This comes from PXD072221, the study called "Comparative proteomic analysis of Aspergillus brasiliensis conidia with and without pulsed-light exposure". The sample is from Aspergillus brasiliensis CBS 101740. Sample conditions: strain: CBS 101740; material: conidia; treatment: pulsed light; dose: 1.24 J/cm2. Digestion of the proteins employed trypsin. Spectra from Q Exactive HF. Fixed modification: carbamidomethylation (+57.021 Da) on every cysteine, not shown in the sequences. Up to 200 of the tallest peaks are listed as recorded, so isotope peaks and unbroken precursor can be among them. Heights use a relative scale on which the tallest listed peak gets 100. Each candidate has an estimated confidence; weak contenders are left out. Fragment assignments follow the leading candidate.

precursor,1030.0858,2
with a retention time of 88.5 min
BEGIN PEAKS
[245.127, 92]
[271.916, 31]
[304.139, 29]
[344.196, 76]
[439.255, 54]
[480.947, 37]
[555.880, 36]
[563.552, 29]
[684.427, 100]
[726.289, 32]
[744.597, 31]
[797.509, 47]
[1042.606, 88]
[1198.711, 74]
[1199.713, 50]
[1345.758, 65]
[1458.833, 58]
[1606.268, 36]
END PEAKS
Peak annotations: y6 at 684.427; y7 at 797.509; y10 at 1042.606; y12 at 1198.711; y13 at 1345.758; y14 at 1458.833; internal-PF at 245.127; internal-PFV at 344.196; internal-PLEV at 439.255; y12 M+1 at 1199.713
Ranking:
- WAPFVLFGVGSTLPLEVVK: 0.90
Modifications: none
Molecular formula: C102H155N21O24
Calculated monoisotopic mass: 2058.1554 Da
Backbone bonds with an ion: 6 of 18
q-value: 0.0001
From protein: FAD/NAD(P)-binding domain-containing protein (ASPBRDRAFT_122078, A0A1L9UNU0)
Protein positions: 486-504
Organism: Aspergillus brasiliensis
Measured neutral mass: 2058.157 Da
Order not fixed by the main ion series: W1-V5, G8-V9, G10-T12, P14-K19